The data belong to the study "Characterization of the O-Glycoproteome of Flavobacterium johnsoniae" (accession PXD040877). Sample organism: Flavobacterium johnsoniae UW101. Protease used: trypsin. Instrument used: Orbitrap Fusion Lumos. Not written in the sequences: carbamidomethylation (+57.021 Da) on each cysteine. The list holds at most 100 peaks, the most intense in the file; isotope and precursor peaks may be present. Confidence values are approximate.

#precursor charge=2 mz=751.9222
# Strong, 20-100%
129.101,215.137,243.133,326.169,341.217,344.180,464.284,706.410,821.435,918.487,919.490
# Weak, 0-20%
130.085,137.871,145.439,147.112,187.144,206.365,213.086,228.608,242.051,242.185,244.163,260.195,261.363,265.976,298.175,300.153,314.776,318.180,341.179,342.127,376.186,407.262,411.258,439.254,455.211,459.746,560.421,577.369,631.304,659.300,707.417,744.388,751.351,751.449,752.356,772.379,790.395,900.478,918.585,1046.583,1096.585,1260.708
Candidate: IETLKPN[Deamidated]EIGFLK, probability 0.99
Modifications: deamidation on N7; Calculated monoisotopic mass: 1501.8392 Da; Precursor error: -6.2 ppm; Matched intensity: 79%; Bond coverage: 11 of 12; Protein's organism: Flavobacterium johnsoniae; Neutral mass: 1501.830 Da; Order not shown by the fragments: I1-E2
Interpreted peaks: 129.101 y1-H2O | 130.085 y1-NH3 | 147.112 y1 | 213.086 PN[Deamidated] internal | 215.137 a2 | 242.185 y2-H2O | 243.133 b2 | 260.195 y2 | 300.153 EIG internal | 318.180 IGF internal | 326.169 b3-H2O | 341.179 KPN[Deamidated] internal | 342.127 PN[Deamidated]E internal | 344.180 b3 | 407.262 y3 | 439.254 b4-H2O | 455.211 PN[Deamidated]EI internal | 459.746 y8(2+) | 464.284 y4 | 577.369 y5 | 659.300 PN[Deamidated]EIGF internal | 706.410 y6 | 707.417 y6 isotope | 821.435 y7 | 900.478 y8-H2O | 918.487 y8 | 919.490 y8 isotope | 1046.583 y9 | 1096.585 b10 | 1260.708 y11